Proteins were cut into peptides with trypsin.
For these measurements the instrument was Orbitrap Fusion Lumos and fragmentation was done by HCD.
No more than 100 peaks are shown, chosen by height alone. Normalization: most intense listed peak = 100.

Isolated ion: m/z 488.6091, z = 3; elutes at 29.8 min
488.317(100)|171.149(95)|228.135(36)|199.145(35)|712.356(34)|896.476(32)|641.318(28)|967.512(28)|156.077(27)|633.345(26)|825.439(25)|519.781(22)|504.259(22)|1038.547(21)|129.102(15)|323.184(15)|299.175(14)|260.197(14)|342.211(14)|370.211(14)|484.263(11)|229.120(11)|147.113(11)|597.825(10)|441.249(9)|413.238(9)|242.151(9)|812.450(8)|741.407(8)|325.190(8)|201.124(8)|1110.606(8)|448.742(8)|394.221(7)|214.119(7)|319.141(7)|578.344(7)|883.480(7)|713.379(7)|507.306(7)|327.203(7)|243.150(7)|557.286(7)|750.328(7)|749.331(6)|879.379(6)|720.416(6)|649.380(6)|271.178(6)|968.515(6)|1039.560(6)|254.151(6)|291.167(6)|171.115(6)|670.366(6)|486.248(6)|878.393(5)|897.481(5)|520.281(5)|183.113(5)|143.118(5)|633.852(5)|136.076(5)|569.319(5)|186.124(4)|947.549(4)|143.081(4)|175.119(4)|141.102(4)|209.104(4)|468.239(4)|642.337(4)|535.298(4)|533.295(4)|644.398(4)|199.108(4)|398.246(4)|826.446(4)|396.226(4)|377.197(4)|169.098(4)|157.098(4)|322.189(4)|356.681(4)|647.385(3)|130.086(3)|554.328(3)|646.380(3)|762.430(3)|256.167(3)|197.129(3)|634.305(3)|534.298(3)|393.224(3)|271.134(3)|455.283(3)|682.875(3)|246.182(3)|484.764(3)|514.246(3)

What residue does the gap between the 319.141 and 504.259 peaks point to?
The gap amounts to 185.118; the matching residue is lysine (K) with carbamidomethylation at residue mass 185.116.

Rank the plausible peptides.
VVAGVAAALAHK(cam)YH
How sure: good, 90%

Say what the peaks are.
  129.102 int GV-CO
  136.076 imm. Y
  143.081 int AA
  143.118 int VA-CO
  156.077 y1
  157.098 int GV
  171.115 int VA
  171.149 a2
  199.145 b2
  209.104 int AH
  214.119 int AAA
  228.135 int VAG
  242.151 int VAA
  256.167 int AAL
  319.141 y2
  322.189 int LAH
  323.184 int HK(cam)
  327.203 b4
  356.681 y5 2+
  393.224 int ALAH
  394.221 int AHK(cam)
  448.742 y7 2+
  484.263 y8 2+
  484.764 y8 2+ 13C
  486.248 y3-H2O
  504.259 y3
  507.306 int LAHK(cam)
  519.781 y9 2+
  520.281 y9 2+ 13C
  557.286 int AHK(cam)Y
  569.319 y10 2+
  597.825 y11 2+
  633.345 y12 2+
  633.852 y12 2+ 13C
  641.318 y4
  682.875 y13 2+
  712.356 y5
  825.439 y6
  826.446 y6 13C
  896.476 y7
  897.481 y7 13C
  967.512 y8
  968.515 y8 13C
  1038.547 y9